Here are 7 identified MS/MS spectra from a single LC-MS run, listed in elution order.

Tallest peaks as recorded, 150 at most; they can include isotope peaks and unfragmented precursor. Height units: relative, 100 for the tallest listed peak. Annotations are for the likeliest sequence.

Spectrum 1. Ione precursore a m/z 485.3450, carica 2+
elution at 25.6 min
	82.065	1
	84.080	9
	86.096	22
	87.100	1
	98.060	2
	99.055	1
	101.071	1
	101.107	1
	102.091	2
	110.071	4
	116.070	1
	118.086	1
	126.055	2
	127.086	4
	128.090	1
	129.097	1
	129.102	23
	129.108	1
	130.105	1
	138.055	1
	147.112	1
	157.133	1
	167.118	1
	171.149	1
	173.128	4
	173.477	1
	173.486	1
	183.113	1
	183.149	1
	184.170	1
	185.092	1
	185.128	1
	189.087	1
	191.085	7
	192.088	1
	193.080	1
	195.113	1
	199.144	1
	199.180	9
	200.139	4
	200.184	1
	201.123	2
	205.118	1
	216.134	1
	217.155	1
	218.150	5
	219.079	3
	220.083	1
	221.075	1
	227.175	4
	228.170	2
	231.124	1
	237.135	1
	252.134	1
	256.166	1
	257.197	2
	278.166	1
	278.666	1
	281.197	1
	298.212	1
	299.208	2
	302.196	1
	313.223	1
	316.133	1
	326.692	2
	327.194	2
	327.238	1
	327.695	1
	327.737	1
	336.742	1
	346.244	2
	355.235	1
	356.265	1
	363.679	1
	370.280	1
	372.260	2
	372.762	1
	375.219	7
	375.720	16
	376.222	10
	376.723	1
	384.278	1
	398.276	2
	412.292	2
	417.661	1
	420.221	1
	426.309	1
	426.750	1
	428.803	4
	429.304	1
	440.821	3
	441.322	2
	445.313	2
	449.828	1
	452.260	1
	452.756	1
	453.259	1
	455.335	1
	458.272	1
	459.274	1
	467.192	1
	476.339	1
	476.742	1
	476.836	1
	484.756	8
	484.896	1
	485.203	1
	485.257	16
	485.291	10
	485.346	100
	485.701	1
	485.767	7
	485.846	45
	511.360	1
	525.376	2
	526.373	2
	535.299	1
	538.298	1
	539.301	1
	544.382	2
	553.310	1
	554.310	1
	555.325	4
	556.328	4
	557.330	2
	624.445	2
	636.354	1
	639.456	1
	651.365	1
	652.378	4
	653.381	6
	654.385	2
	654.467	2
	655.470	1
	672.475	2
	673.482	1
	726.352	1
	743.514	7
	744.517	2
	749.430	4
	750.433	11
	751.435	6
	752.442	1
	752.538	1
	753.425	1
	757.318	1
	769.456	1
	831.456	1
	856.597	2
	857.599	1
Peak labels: 218.150 is y2 | 346.244 is y3 | 445.313 is y4 | 544.382 is y5 | 672.475 is y6 | 336.742 is y6^2 | 743.514 is y7 | 372.260 is y7^2 | 856.597 is y8 | 428.803 is y8^2 | 227.175 is b2 | 298.212 is b3 | 426.309 is b4 | 525.376 is b5 | 624.445 is b6 | 752.538 is b7 | 440.821 is b8^2 | 200.139 is y2-H2O | 201.123 is y2-NH3 | 199.180 is a2 | 476.339 is precursor-H2O^2 | 485.346 is precursor^2 | 299.208 is int AKV | 313.223 is int LAK | 327.238 is int KVV | 356.265 is int VKK | 398.276 is int AKVV | 412.292 is int LAKV | 455.335 is int KVVK | 84.080 is immonium K-NH3 | 86.096 is immonium L/I | 101.107 is immonium K | 87.100 is immonium L/I 13C | 200.184 is a2 13C | 372.762 is y7^2 13C | 429.304 is y8^2 13C | 441.322 is b8^2 13C | 485.846 is precursor^2 13C | 673.482 is y6 13C | 744.517 is y7 13C | 857.599 is y8 13C
Top hit: ILAKVVKKA (99%)
PTMs: none | Bond coverage: 8 of 8 | Measured neutral mass: 968.675 Da
Likely interfering peptide: M(+15.99)APPPPRSV, charge 2, m/z 484.26; its peaks: 118.086 is y1 | 205.118 is y2 | 219.079 is b2 | 316.133 is b3 | 458.272 is y4 | 555.325 is y5 | 652.378 is y6 | 749.430 is y7

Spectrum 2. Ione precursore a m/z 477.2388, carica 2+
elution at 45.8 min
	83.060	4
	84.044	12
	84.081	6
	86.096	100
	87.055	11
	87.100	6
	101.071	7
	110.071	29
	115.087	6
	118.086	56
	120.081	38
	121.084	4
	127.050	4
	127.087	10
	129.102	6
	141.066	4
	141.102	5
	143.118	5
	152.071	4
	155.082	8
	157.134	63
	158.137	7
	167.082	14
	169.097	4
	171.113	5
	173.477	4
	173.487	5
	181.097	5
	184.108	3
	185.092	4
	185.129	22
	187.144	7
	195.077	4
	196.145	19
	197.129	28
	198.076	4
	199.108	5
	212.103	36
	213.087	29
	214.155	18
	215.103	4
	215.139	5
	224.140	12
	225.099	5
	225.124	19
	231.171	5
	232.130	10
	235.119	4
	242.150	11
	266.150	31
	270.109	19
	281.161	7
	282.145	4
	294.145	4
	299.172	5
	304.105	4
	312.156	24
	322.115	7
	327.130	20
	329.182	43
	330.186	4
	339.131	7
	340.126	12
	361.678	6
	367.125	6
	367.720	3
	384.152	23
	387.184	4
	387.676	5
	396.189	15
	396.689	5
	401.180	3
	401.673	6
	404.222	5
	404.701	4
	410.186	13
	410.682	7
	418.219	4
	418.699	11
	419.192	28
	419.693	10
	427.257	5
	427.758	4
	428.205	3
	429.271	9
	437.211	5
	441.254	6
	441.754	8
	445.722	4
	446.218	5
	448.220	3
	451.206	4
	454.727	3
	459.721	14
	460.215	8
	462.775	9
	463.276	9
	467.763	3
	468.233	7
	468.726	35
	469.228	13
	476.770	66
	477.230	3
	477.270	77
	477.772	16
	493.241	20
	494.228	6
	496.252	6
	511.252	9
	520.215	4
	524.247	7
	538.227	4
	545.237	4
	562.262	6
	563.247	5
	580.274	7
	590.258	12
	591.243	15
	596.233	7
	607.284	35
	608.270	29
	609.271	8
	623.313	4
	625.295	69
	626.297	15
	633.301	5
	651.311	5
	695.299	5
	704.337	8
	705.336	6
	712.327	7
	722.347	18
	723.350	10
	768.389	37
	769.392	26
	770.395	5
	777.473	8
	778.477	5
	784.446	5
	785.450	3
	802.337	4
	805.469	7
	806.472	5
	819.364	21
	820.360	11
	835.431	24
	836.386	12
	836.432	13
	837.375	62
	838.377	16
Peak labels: 118.086 is y1 | 232.130 is y2 | 329.182 is y3 | 712.327 is y7 | 242.150 is b2 | 299.172 is b3 | 511.252 is b5 | 625.295 is b6 | 722.347 is b7 | 836.386 is b8 | 215.103 is y2-NH3 | 312.156 is y3-NH3 | 695.299 is y7-NH3 | 224.140 is b2-H2O | 225.124 is b2-NH3 | 281.161 is b3-H2O | 282.145 is b3-NH3 | 493.241 is b5-H2O | 494.228 is b5-NH3 | 607.284 is b6-H2O | 608.270 is b6-NH3 | 704.337 is b7-H2O | 819.364 is b8-NH3 | 101.071 is a1 | 214.155 is a2 | 468.233 is precursor-H2O^2 | 468.726 is precursor-NH3^2 | 270.109 is int GPD | 327.130 is int PDN | 384.152 is int GPDN | 538.227 is int PDNPN | 84.044 is immonium Q-NH3 | 86.096 is immonium L/I | 87.055 is immonium N | 87.100 is immonium L/I 13C | 330.186 is y3 13C | 469.228 is precursor-NH3^2 13C | 609.271 is b6-NH3 13C | 626.297 is b6 13C | 705.336 is b7-H2O 13C | 723.350 is b7 13C
Top hit: QLGPDNPNV (99%)
PTMs: none | Bond coverage: 6 of 8 | Measured neutral mass: 952.463 Da
Likely interfering peptide: ALDSHPTIV, charge 2, m/z 476.76; its peaks: 185.129 is b2 | 231.171 is y2 | 429.271 is y4 | 524.247 is b5 | 768.389 is y7 | 835.431 is b8

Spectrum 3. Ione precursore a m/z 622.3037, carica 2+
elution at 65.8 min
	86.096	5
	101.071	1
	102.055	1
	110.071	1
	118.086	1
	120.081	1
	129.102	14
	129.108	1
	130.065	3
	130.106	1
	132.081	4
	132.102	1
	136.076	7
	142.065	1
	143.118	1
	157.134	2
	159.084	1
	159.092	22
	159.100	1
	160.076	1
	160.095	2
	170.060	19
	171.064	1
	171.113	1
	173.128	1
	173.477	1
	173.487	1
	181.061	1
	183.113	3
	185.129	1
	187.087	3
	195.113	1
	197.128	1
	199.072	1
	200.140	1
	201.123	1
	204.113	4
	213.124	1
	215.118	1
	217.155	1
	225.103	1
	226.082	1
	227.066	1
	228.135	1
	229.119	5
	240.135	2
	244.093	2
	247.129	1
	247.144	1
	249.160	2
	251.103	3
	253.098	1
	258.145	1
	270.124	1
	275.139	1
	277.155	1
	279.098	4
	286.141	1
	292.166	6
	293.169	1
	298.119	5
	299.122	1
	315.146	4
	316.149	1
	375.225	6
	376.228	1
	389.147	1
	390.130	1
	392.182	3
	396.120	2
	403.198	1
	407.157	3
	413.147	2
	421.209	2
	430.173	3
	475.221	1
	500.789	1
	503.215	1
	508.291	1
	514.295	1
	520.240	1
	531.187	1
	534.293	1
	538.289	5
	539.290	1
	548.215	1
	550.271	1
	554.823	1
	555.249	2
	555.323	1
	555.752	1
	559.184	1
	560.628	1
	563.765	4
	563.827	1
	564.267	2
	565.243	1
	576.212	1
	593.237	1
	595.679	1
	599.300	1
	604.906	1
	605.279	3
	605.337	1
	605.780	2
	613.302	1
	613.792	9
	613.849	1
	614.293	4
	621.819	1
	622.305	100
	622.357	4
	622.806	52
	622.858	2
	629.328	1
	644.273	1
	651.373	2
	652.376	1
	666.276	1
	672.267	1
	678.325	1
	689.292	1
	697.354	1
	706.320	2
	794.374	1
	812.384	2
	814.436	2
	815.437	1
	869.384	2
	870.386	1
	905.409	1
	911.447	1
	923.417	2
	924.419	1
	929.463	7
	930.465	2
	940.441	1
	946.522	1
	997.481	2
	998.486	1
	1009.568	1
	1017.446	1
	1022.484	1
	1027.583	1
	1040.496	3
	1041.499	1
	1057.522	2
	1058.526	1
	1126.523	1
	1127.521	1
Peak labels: 118.086 is y1 | 247.129 is y2 | 375.225 is y3 | 538.289 is y4 | 651.373 is y5 | 814.436 is y6 | 929.463 is y7 | 1057.522 is y8 | 315.146 is b2 | 430.173 is b3 | 593.237 is b4 | 706.320 is b5 | 869.384 is b6 | 997.481 is b7 | 1126.523 is b8 | 563.765 is b8^2 | 229.119 is y2-H2O | 911.447 is y7-H2O | 1040.496 is y8-NH3 | 298.119 is b2-NH3 | 413.147 is b3-NH3 | 576.212 is b4-NH3 | 689.292 is b5-NH3 | 555.249 is b8-NH3^2 | 565.243 is a4 | 678.325 is a5 | 613.302 is precursor-H2O^2 | 613.792 is precursor-NH3^2 | 622.305 is precursor^2 | 240.135 is int KE-H2O | 244.093 is int QD | 249.160 is int YI-CO | 251.103 is int DY-CO | 258.145 is int KE | 277.155 is int YI | 279.098 is int DY | 292.166 is int YK | 392.182 is int DYI | 403.198 is int YKE-H2O | 407.157 is int QDY | 421.209 is int YKE | 520.240 is int QDYI | 534.293 is int IYKE | 86.096 is immonium L/I | 101.071 is immonium Q | 102.055 is immonium E | 136.076 is immonium Y | 159.092 is immonium W | 160.095 is immonium W 13C | 293.169 is int YK 13C | 299.122 is b2-NH3 13C | 316.149 is b2 13C | 376.228 is y3 13C | 539.290 is y4 13C | 555.752 is b8-NH3^2 13C | 564.267 is b8^2 13C | 614.293 is precursor-NH3^2 13C | 622.806 is precursor^2 13C | 652.376 is y5 13C | 815.437 is y6 13C | 870.386 is b6 13C | 930.465 is y7 13C | 998.486 is b7 13C | 1041.499 is y8-NH3 13C | 1058.526 is y8 13C | 1127.521 is b8 13C
Top hit: WQDYIYKEV (99%)
PTMs: none | Bond coverage: 8 of 8 | Measured neutral mass: 1242.593 Da

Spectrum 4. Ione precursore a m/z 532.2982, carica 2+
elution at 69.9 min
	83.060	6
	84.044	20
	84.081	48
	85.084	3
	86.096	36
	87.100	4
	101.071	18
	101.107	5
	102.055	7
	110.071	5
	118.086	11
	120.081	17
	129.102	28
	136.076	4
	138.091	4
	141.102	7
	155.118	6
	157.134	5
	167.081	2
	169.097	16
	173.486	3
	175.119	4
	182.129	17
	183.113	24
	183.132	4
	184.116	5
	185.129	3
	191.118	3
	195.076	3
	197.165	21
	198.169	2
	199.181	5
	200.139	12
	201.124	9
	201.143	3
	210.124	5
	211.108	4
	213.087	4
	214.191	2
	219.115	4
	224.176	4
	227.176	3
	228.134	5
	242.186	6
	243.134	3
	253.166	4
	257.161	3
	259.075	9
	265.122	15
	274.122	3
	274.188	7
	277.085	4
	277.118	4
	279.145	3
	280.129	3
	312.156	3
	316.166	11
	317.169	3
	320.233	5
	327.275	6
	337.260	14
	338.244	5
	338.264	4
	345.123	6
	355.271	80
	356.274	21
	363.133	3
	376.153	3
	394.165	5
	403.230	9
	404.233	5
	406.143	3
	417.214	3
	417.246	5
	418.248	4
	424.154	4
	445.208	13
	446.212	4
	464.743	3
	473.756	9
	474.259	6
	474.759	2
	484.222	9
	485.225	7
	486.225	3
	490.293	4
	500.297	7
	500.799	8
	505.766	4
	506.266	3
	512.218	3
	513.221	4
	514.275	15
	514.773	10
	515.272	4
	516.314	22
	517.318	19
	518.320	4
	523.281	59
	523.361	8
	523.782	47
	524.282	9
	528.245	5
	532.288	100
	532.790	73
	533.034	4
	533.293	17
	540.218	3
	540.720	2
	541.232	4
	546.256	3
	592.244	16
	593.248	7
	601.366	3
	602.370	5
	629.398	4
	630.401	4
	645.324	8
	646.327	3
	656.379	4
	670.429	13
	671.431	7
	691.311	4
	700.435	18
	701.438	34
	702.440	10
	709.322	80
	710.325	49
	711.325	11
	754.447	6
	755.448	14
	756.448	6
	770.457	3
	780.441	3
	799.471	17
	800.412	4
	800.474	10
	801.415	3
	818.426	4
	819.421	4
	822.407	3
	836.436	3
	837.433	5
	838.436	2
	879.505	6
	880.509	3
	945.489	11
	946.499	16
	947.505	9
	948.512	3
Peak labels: 118.086 is y1 | 265.122 is y2 | 394.165 is y3 | 541.232 is y4 | 709.322 is y6 | 822.407 is y7 | 242.186 is b2 | 355.271 is b3 | 523.361 is b5 | 670.429 is b6 | 799.471 is b7 | 946.499 is b8 | 473.756 is b8^2 | 201.124 is y2-CH4SO | 376.153 is y3-H2O | 645.324 is y6-CH4SO | 691.311 is y6-H2O | 224.176 is b2-H2O | 337.260 is b3-H2O | 338.244 is b3-NH3 | 101.107 is a1 | 214.191 is a2 | 327.275 is a3 | 500.297 is precursor-CH4SO^2 | 316.166 is int PAF | 406.143 is int FEM(+15.99)-H2O | 424.154 is int FEM(+15.99) | 445.208 is int PAFE | 592.244 is int PAFEM(+15.99) | 84.044 is immonium E-H2O | 84.081 is immonium K-NH3 | 86.096 is immonium L/I | 102.055 is immonium E | 120.081 is immonium F | 85.084 is immonium K-NH3 13C | 87.100 is immonium L/I 13C | 317.169 is int PAF 13C | 338.264 is b3-H2O 13C | 356.274 is b3 13C | 446.212 is int PAFE 13C | 474.259 is b8^2 13C | 474.759 is b8^2 13C2 | 500.799 is precursor-CH4SO^2 13C | 593.248 is int PAFEM(+15.99) 13C | 646.327 is y6-CH4SO 13C | 671.431 is b6 13C | 710.325 is y6 13C | 711.325 is y6 13C2 | 800.474 is b7 13C | 947.505 is b8 13C | 948.512 is b8 13C2
Top hit: KLIPAFEM(+15.99)V (99%)
PTMs: oxidation on M8 | Bond coverage: 6 of 8 | Measured neutral mass: 1062.582 Da

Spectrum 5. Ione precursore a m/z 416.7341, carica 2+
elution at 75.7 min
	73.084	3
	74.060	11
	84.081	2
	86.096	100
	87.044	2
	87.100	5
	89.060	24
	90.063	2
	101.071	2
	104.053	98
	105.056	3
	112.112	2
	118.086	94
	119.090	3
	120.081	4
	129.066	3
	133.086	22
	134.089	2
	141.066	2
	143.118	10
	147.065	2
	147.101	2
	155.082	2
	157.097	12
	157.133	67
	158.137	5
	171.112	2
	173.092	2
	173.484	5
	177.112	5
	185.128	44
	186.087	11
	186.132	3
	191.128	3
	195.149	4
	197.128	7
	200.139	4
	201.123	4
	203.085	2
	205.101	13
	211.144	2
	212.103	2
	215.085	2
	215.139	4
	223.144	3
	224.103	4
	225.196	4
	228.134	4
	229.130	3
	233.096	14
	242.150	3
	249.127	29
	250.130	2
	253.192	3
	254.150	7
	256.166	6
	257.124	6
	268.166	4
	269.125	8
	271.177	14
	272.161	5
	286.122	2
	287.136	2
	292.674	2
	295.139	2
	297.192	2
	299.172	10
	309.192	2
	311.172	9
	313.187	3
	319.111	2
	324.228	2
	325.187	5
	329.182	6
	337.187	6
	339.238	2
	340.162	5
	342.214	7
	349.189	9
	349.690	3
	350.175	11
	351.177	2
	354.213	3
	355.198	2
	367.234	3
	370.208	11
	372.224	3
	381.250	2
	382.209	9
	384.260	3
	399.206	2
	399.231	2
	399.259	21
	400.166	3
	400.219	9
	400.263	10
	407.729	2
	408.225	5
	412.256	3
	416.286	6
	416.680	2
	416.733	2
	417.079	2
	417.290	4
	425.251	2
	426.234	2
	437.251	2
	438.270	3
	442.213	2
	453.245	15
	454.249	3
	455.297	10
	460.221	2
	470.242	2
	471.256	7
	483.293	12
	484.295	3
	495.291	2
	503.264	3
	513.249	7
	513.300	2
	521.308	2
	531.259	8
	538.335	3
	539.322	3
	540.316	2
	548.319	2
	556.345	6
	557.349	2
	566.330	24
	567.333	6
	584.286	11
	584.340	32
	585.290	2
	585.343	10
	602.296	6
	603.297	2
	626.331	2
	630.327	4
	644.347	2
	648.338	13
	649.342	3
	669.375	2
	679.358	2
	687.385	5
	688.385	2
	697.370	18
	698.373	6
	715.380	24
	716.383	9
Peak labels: 118.086 is y1 | 249.127 is y2 | 350.175 is y3 | 648.338 is y7 | 185.128 is b2 | 256.166 is b3 | 313.187 is b4 | 370.208 is b5 | 483.293 is b6 | 584.340 is b7 | 715.380 is b8 | 630.327 is y7-H2O | 566.330 is b7-H2O | 697.370 is b8-H2O | 157.133 is a2 | 342.214 is a5 | 455.297 is a6 | 556.345 is a7 | 687.385 is a8 | 407.729 is precursor-H2O^2 | 408.225 is precursor-NH3^2 | 416.733 is precursor^2 | 101.071 is int AG-CO | 129.066 is int AG | 143.118 is int GI-CO | 171.112 is int GI | 186.087 is int AGG | 197.128 is int IT-H2O | 205.101 is int TM-CO | 215.085 is int TM-H2O | 215.139 is int IT | 228.134 is int GGI | 233.096 is int TM | 242.150 is int LAG | 254.150 is int GIT-H2O | 272.161 is int GIT | 299.172 is int LAGG | 329.182 is int GGIT | 74.060 is immonium T | 86.096 is immonium L/I | 104.053 is immonium M | 87.100 is immonium L/I 13C | 105.056 is immonium M 13C | 119.090 is y1 13C | 158.137 is a2 13C | 186.132 is b2 13C | 250.130 is y2 13C | 351.177 is y3 13C | 484.295 is b6 13C | 557.349 is a7 13C | 567.333 is b7-H2O 13C | 585.343 is b7 13C | 649.342 is y7 13C | 688.385 is a8 13C | 698.373 is b8-H2O 13C | 716.383 is b8 13C
Top hit: ALAGGITMV (99%)
PTMs: none | Bond coverage: 7 of 8 | Measured neutral mass: 831.454 Da

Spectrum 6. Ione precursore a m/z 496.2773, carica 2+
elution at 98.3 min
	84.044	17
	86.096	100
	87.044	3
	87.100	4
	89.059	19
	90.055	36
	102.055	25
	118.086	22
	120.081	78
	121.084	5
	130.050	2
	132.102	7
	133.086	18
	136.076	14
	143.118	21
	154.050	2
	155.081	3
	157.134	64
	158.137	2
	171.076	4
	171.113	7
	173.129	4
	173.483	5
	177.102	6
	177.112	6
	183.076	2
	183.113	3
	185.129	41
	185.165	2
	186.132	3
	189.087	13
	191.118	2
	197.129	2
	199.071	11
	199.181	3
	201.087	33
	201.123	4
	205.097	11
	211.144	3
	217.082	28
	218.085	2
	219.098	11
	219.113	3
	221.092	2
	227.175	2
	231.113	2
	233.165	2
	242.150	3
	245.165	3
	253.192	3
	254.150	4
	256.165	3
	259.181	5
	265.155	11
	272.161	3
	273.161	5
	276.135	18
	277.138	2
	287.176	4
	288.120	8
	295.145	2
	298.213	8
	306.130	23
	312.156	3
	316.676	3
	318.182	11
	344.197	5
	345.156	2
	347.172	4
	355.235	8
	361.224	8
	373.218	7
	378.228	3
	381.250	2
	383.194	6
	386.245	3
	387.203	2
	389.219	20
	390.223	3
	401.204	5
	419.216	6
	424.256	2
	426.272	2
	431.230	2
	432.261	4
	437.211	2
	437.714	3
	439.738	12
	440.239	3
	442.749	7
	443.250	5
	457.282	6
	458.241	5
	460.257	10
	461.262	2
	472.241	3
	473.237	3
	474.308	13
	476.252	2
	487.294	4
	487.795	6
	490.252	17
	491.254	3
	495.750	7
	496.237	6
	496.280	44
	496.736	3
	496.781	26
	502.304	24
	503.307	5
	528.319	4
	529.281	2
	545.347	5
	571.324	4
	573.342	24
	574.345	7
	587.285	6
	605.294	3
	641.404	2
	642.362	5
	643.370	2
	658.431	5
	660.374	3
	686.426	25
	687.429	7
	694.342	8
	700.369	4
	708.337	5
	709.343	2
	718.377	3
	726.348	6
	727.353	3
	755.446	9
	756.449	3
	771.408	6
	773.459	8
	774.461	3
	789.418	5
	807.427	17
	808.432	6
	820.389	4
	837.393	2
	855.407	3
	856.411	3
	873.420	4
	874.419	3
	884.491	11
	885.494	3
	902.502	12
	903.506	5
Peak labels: 90.055 is y1 | 219.098 is y2 | 306.130 is y3 | 419.216 is y4 | 490.252 is y5 | 694.342 is y7 | 807.427 is y8 | 185.129 is b2 | 298.213 is b3 | 355.235 is b4 | 502.304 is b5 | 573.342 is b6 | 686.426 is b7 | 773.459 is b8 | 902.502 is b9 | 201.087 is y2-H2O | 288.120 is y3-H2O | 401.204 is y4-H2O | 472.241 is y5-H2O | 789.418 is y8-H2O | 755.446 is b8-H2O | 884.491 is b9-H2O | 157.134 is a2 | 474.308 is a5 | 545.347 is a6 | 658.431 is a7 | 496.280 is precursor^2 | 143.118 is int LG-CO | 171.113 is int LG | 173.129 is int LS-CO | 177.102 is int GF-CO | 183.113 is int LS-H2O | 189.087 is int SE-CO | 191.118 is int FA-CO | 199.071 is int SE-H2O | 199.181 is int IL-CO | 201.123 is int LS | 205.097 is int GF | 217.082 is int SE | 219.113 is int FA | 227.175 is int IL | 254.150 is int ALS-H2O | 272.161 is int ALS | 276.135 is int GFA | 318.182 is int LGF | 389.219 is int LGFA | 84.044 is immonium E-H2O | 86.096 is immonium L/I | 102.055 is immonium E | 120.081 is immonium F | 87.100 is immonium L/I 13C | 121.084 is immonium F 13C | 158.137 is a2 13C | 186.132 is b2 13C | 218.085 is int SE 13C | 277.138 is int GFA 13C | 390.223 is int LGFA 13C | 491.254 is y5 13C | 496.781 is precursor^2 13C | 503.307 is b5 13C | 574.345 is b6 13C | 687.429 is b7 13C | 756.449 is b8-H2O 13C | 774.461 is b8 13C | 808.432 is y8 13C | 885.494 is b9-H2O 13C | 903.506 is b9 13C
Top hit: AILGFALSEA (99%)
PTMs: none | Bond coverage: 8 of 9 | Measured neutral mass: 990.540 Da

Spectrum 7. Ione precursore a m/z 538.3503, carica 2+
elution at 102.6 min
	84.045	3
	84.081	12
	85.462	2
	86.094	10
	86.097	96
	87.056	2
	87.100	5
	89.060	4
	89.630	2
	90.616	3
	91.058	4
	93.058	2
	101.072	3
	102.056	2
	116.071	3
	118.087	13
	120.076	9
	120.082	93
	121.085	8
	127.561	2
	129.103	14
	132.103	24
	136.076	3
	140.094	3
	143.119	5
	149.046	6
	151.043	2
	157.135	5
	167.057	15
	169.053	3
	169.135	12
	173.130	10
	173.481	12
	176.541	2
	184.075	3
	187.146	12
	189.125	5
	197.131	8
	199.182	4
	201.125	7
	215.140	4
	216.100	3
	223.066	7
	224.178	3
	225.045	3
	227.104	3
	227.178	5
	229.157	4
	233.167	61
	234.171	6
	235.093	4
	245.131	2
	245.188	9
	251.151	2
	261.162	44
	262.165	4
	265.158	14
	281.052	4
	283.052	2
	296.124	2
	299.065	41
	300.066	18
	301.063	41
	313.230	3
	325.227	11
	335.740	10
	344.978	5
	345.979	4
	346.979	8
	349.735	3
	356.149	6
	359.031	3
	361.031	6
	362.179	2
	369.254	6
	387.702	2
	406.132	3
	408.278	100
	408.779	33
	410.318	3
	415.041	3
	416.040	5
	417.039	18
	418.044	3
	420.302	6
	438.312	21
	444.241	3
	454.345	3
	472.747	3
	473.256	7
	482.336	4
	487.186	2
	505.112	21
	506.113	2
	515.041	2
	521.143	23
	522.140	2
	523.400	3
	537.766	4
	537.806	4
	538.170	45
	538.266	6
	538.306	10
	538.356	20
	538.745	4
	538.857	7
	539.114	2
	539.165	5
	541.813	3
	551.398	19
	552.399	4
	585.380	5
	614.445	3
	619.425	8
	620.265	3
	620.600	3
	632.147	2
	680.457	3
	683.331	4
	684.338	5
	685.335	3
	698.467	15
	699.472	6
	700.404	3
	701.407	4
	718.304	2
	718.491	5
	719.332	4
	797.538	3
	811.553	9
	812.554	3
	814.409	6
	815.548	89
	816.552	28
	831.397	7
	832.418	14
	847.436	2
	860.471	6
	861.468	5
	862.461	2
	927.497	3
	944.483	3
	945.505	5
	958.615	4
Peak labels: 118.087 is y1 | 265.158 is y2 | 619.425 is y5 | 718.491 is y6 | 815.548 is y7 | 408.278 is y7^2 | 261.162 is b2 | 585.380 is b5 | 698.467 is b6 | 349.735 is b6^2 | 811.553 is b7 | 958.615 is b8 | 680.457 is b6-H2O | 233.167 is a2 | 538.356 is precursor^2 | 169.135 is int PV-CO | 197.131 is int PV | 199.182 is int LI-CO | 227.178 is int LI | 325.227 is int PVK | 438.312 is int LPVK | 454.345 is int VKLI | 551.398 is int PVKLI | 84.081 is immonium K-NH3 | 86.097 is immonium L/I | 120.082 is immonium F | 87.100 is immonium L/I 13C | 121.085 is immonium F 13C | 234.171 is a2 13C | 262.165 is b2 13C | 408.779 is y7^2 13C | 538.857 is precursor^2 13C | 552.399 is int PVKLI 13C | 699.472 is b6 13C | 812.554 is b7 13C | 816.552 is y7 13C
Top hit: FLPVKLIFV (99%)
PTMs: none | Bond coverage: 7 of 8 | Measured neutral mass: 1074.686 Da
Likely interfering peptide: TLM(+15.99)EEVLLL, charge 2, m/z 538.80; its peaks: 132.103 is y1 | 215.140 is b2 | 245.188 is y2 | 362.179 is b3 | 620.265 is b5 | 719.332 is b6 | 832.418 is b7 | 945.505 is b8

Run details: In terms of species, the sample is from Homo sapiens. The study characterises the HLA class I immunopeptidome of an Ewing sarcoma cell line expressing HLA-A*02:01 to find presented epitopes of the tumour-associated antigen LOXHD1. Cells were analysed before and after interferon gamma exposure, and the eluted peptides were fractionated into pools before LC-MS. Experimental condition: run type: fraction series; strain: SK-N-MC expressing HLA-A*02:01; material: cells; health: Ewing sarcoma; treatment: interferon gamma; dose: 100 IU/mL; time: 24 h; extract: HLA class I peptides (bb7.2 immunoprecipitation); fraction: 1. Digestion: none; peptides measured without protease treatment. The peptide ions were fragmented by HCD; the mass spectrometer was Orbitrap Fusion.